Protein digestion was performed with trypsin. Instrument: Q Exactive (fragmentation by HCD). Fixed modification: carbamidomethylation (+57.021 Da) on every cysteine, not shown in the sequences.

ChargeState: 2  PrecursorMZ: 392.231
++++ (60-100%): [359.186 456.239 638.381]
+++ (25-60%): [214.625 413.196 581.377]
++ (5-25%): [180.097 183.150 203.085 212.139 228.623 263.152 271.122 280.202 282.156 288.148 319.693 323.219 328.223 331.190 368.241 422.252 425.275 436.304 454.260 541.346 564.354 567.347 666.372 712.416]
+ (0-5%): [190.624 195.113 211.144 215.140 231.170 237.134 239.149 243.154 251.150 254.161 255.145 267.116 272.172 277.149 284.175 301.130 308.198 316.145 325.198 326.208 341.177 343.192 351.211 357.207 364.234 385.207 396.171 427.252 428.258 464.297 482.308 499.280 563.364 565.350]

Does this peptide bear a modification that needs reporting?
No modifications to list.

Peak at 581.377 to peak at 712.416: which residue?
Difference 131.039, in line with methionine (M) (residue mass 131.040).

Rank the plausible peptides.
AMRPPLV
P(correct): 99%

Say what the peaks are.
| m/z | ion |
|---|---|
| 183.150 | int PL-CO |
| 195.113 | int PP |
| 203.085 | b2+ |
| 211.144 | int PL |
| 228.623 | b4++ |
| 231.170 | y2+ |
| 254.161 | int RP |
| 277.149 | b5++ |
| 288.148 | int MR |
| 308.198 | int PPL |
| 328.223 | y3+ |
| 331.190 | a3+ |
| 341.177 | b3-H2O+ |
| 351.211 | int RPP |
| 359.186 | b3+ |
| 425.275 | y4+ |
| 456.239 | b4+ |
| 464.297 | int RPPL |
| 564.354 | y5-NH3+ |
| 581.377 | y5+ |
| 638.381 | a6+ |
| 666.372 | b6+ |
| 712.416 | y6+ |

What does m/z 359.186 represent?
The peak at m/z 359.186 is b3+: the first 3 residues (AMR), charge 1+.